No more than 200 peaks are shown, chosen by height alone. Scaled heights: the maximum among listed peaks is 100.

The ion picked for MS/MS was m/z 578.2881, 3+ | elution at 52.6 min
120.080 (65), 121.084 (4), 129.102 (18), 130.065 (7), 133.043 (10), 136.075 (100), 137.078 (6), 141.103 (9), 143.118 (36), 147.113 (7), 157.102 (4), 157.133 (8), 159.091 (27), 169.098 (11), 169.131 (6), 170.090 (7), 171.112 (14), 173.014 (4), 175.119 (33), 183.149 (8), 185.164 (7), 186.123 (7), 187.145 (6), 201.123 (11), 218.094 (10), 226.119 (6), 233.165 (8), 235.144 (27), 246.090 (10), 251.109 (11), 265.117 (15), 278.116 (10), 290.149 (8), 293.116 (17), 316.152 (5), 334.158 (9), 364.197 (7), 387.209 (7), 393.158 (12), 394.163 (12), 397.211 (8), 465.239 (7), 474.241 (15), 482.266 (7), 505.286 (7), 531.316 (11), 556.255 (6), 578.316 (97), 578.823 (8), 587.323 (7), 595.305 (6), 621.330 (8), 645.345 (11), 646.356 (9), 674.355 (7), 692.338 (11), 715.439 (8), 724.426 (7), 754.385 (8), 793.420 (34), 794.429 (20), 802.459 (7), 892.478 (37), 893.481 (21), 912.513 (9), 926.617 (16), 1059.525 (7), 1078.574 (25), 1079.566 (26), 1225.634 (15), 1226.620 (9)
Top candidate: VYNMFWVFDEVKR 99%
Chemical formula: C83H117N19O20S | Monoisotopic mass: 1731.8443 Da | Matched intensity: 47% | Cleavages seen: 7 of 12 | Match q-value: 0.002 | Source protein: ATP-binding cassette sub-family D member 2 (Abcd2, Q61285) | Protein positions: 425-437 | Protein's organism: Mus musculus
What each peak is:
175.119 y1
531.316 y4
646.356 y5
793.420 y6
397.211 y6^2+
892.478 y7
1078.574 y8
1225.634 y9
235.144 a2
218.094 int. NM-CO
246.090 int. NM
278.116 int. YN
334.158 int. FW
393.158 int. NMF
120.080 immonium F
136.075 immonium Y
159.091 immonium W
121.084 immonium F iso1
137.078 immonium Y iso1
794.429 y6 iso1
893.481 y7 iso1

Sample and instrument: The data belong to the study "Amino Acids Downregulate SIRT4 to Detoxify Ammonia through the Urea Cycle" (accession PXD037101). The sample was taken from Mus musculus. Recorded for this sample: material: liver; extract: carbamyl-lysine peptide immunoenrichment. Cleaved with trypsin. The peptide ions were fragmented by HCD; the mass spectrometer was Orbitrap Fusion Lumos.